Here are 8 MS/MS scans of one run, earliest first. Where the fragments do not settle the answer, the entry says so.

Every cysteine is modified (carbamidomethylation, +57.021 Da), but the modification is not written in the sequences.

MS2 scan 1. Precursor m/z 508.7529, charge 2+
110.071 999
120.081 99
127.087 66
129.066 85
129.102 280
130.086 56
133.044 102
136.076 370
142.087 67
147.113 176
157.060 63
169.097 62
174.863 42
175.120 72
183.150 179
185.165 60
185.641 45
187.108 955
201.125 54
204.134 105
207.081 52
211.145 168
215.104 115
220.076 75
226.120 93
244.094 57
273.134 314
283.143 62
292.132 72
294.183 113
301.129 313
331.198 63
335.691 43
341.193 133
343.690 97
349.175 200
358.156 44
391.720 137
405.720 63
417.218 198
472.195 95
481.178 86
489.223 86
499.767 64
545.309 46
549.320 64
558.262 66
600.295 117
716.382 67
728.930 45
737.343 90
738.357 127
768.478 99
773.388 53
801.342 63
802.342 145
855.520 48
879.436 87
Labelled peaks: y2 +GM at 207.081 | y4 +PI at 417.218 | y5 +K at 545.309 | y7 +GN at 716.382 | y8 +Y at 879.436 | b2 +HY at 301.129 | b3 +G at 358.156 | b4 +N at 472.195 | b5 +K at 600.295 | b6²⁺ +P at 349.175 | b7²⁺ +I at 405.720 | b5-NH3²⁺ at 292.132 | a2 at 273.134 | imm. H at 110.071 | imm. Y at 136.076
Best hit: HYGNKPIGM, confident, 99%
Mods: none
Molecular formula: C45H69N13O12S
Calculated mass: 1015.4909 Da
Precursor mass error: +0.3 ppm
From protein: Ester hydrolase C11orf54 (C11orf54, Q9H0W9)
Location: 195-203
Observed mass: 1015.491 Da
Peptide ends: one end was not made by the enzyme

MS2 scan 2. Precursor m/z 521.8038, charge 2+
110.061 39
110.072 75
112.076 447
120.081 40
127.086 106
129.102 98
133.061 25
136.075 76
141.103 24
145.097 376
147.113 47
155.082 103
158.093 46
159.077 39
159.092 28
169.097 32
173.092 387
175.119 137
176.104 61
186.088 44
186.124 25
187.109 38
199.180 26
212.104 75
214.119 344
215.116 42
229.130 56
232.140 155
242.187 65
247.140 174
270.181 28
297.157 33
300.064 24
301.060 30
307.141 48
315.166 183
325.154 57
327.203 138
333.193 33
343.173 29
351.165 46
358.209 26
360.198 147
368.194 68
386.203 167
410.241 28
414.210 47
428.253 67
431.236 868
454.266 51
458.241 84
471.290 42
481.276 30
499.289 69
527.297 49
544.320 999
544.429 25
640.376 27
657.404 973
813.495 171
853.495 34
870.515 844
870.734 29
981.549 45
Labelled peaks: y1 +R at 175.119 | y2 +G at 232.140 | y3 +Q at 360.198 | y4 +A at 431.236 | y5 +I at 544.320 | y6 +L at 657.404 | y7 +K[+27.9949] at 813.495 | y8 +G at 870.515 | b2 +AT at 173.092 | b4 +GK[+27.9949] at 386.203 | b5 +L at 499.289 | y1-NH3 at 158.093 | y2-NH3 at 215.116 | y3-NH3 at 343.173 | y4-NH3 at 414.210 | y5-NH3 at 527.297 | y6-NH3 at 640.376 | y8-NH3 at 853.495 | b2-H2O at 155.082 | b3-H2O at 212.104 | b4-H2O at 368.194 | b5-H2O at 481.276 | a2 at 145.097 | a4 at 358.209 | a5 at 471.290 | int TG at 159.077 | int QG at 186.088 | int GK[+27.9949]-CO at 186.124 | int GK[+27.9949] at 214.119 | int K[+27.9949]L-CO at 242.187 | int K[+27.9949]L at 270.181 | int TGK[+27.9949]-H2O at 297.157 | int TGK[+27.9949] at 315.166 | int GK[+27.9949]L at 327.203 | int TGK[+27.9949]L at 428.253
Best hit: ATGK[+27.9949]LIAQGR, probable, 90%
Mods: formylation on K4
Molecular formula: C44H79N15O14
Calculated mass: 1041.5931 Da
Precursor mass error: -0.0 ppm
From protein: Acyl-coenzyme A thioesterase 13 (ACOT13, Q9NPJ3)
Location: 124-133
Observed mass: 1041.593 Da

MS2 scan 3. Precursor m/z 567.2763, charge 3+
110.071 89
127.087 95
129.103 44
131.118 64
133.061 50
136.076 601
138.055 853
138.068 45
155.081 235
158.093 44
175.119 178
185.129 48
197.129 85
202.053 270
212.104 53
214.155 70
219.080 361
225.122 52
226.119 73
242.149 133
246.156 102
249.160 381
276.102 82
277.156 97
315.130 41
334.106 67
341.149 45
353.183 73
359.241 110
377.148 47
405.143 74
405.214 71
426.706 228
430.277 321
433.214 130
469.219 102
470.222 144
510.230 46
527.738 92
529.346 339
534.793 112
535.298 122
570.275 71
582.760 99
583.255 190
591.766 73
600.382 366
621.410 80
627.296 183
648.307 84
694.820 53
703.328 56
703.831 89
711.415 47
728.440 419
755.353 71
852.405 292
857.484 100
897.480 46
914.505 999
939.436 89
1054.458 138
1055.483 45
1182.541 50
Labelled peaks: y1 +R at 175.119 | y4 +GNS at 433.214 | y5 +H at 570.275 | y6 +G at 627.296 | y7 +Q at 755.353 | y8 +P at 852.405 | y8²⁺ at 426.706 | y9 +S at 939.436 | y9²⁺ at 470.222 | y10 +D at 1054.458 | y10²⁺ at 527.738 | y11²⁺ +Q at 591.766 | y12²⁺ +L at 648.307 | b2 +YL at 277.156 | b3 +Q at 405.214 | y1-NH3 at 158.093 | y11-H2O²⁺ at 582.760 | y11-NH3²⁺ at 583.255 | y13-H2O²⁺ at 703.328 | y13-NH3²⁺ at 703.831 | a2 at 249.160 | imm. H at 110.071 | imm. Y at 136.076
Best hit: YLQLQDSPQGHGNSR, confident, 99%
Mods: none
Molecular formula: C71H110N24O25
Calculated mass: 1698.8074 Da
Precursor mass error: -0.2 ppm
From protein: Cubilin (CUBN, O60494)
Location: 3336-3350
Observed mass: 1698.807 Da
Peptide ends: one end was not made by the enzyme

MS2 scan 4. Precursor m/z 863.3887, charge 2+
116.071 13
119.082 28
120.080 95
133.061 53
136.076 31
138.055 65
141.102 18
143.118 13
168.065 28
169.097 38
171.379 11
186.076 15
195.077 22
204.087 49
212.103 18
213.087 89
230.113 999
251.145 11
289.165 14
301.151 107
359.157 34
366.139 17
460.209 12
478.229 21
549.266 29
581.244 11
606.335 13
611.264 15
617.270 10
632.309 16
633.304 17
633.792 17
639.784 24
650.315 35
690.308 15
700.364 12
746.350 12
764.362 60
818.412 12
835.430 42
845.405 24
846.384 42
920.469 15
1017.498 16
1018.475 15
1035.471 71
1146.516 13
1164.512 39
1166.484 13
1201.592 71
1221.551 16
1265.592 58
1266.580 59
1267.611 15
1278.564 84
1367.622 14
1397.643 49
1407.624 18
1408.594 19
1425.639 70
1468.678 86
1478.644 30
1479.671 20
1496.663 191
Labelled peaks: y2 +NR at 289.165 | y5 +GFL at 606.335 | y11 at 1266.580 | y11²⁺ at 633.792 | y12 +T at 1367.622 | y13 +E at 1496.663 | b2 +TQ at 230.113 | b3 +E at 359.157 | b4 +T at 460.209 | y7-CH4SO at 818.412 | y13-H2O at 1478.644 | b2-H2O at 212.103 | b2-NH3 at 213.087 | imm. F at 120.080
Best hit: TQETPSAQ[+0.9840]M[+15.9949]EGFLNR, unlikely, 30%; or TQETP[+15.9949]SAQ[+0.9840]MEGFLNR, unlikely, 5%
Observed mass: 1724.763 Da

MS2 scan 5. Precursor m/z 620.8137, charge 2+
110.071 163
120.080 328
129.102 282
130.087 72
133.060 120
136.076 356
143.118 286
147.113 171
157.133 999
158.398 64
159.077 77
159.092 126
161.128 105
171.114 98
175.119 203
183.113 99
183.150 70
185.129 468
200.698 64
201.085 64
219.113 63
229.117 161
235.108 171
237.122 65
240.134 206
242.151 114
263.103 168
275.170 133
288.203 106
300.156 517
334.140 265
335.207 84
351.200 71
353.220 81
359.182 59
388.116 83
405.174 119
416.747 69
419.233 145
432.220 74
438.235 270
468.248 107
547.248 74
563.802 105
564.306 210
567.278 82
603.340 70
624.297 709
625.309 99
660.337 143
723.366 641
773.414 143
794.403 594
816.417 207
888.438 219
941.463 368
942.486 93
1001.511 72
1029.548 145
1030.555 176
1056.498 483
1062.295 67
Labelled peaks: no assignments
Best hit: unknown
Observed mass: 1239.613 Da

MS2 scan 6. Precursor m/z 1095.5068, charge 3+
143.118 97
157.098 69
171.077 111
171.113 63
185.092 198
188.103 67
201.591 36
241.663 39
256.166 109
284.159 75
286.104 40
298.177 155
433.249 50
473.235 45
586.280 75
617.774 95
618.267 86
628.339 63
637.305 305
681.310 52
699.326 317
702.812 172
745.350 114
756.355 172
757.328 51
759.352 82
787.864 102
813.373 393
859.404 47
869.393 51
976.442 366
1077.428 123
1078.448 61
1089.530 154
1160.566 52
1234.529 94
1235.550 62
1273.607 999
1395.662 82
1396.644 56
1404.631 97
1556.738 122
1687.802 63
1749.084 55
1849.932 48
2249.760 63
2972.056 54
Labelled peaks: y11 at 1235.550 | y11²⁺ at 618.267 | b20²⁺ at 1089.530 | y15-H2O²⁺ at 859.404 | y23-H2O²⁺ at 1273.607 | a2 at 188.103
Best hit: SQVFSTAADGQTQVEIKVCQGEREMAGDN[+0.9840]K, unlikely, 20%; or SQ[+0.9840]VFSTAADGQTQVEIKVCQGEREMAGDNK, unlikely, 5%; or SVVPESDTSERSSMTSGSSESDIPQENKVSK, unlikely, 5%
Observed mass: 3283.499 Da

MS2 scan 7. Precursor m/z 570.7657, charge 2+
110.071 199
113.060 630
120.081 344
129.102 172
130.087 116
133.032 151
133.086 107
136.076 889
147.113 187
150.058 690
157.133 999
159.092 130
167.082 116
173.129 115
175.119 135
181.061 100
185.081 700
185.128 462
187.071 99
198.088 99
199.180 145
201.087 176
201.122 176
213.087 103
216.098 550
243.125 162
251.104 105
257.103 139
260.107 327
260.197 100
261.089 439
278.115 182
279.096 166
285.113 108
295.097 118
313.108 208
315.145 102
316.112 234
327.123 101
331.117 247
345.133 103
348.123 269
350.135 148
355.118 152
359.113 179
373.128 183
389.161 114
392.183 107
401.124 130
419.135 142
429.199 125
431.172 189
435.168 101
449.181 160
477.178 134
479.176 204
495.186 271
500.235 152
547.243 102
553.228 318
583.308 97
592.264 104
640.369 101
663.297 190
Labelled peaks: y1 +M at 150.058 | y2 +Q at 278.115 | b2 +AL at 185.128 | b6 at 663.297 | y2-H2O at 260.107 | y2-NH3 at 261.089 | y3-NH3 at 348.123 | a2 at 157.133 | int DAE at 316.112 | int YDA at 350.135 | int LYD at 392.183 | int DAEL at 429.199 | int YDAE at 479.176 | imm. Y at 136.076
Best hit: ALYDAELSQM, likely, 65%
Observed mass: 1139.517 Da

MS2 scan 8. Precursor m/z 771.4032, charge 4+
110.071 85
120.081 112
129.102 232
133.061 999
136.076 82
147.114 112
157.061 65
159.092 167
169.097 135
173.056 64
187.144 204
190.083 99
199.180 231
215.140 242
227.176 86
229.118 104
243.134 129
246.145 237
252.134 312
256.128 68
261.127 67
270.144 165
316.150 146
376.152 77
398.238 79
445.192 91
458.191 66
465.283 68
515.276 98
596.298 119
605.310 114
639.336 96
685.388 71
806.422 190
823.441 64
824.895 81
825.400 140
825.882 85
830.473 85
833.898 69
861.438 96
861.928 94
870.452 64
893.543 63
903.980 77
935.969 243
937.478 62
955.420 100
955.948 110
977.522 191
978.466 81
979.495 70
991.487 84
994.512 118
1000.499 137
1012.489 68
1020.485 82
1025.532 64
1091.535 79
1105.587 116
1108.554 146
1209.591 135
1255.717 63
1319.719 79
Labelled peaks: y1 +N at 133.061 | y2 +L at 246.145 | y5 +PAT at 515.276 | b2 +II at 227.176 | b4 +TH at 465.283 | b7 +PNF at 823.441 | b8 +N at 937.478 | b9 +G at 994.512 | b10 +N at 1108.554 | b11 +T at 1209.591 | b11²⁺ at 605.310 | b15²⁺ at 833.898 | b18²⁺ +IM[+15.9949]L at 1020.485 | y2-NH3 at 229.118 | y18-NH3²⁺ at 979.495 | b7-NH3 at 806.422 | b10-NH3 at 1091.535 | b11-H2O²⁺ at 596.298 | b15-H2O²⁺ at 824.895 | a2 at 199.180 | int PA at 169.097 | int IT-CO at 187.144 | int IT at 215.140 | int PAT-H2O at 252.134 | int SPA at 256.128 | int IM[+15.9949] at 261.127 | int PAT at 270.144 | int DIM[+15.9949] at 376.152 | int LDND at 458.191 | imm. H at 110.071 | imm. F at 120.081 | b15-H2O²⁺ isotope at 825.400
Best hit: IITHPNFNGNTLDNDIM[+15.9949]LIKLSSPATLN, likely, 70%; or IITHPNFNGNTLDNDIMLIKLSSP[+15.9949]ATLN, unlikely, 20%
From protein: Trypsin (P00761)
Location: 78-105
Observed mass: 3081.584 Da

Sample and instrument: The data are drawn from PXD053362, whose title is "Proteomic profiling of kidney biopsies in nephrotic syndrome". Source species: Homo sapiens. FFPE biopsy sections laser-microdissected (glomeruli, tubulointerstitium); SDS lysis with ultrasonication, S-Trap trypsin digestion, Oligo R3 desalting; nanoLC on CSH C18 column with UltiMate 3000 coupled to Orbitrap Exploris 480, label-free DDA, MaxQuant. Sample conditions: material: laser-microdissected kidney biopsy tissue (FFPE); clinical group: idiopathic nephrotic syndrome. Digestion of the proteins employed trypsin. Instrument: Orbitrap Exploris 480; fragmentation: HCD.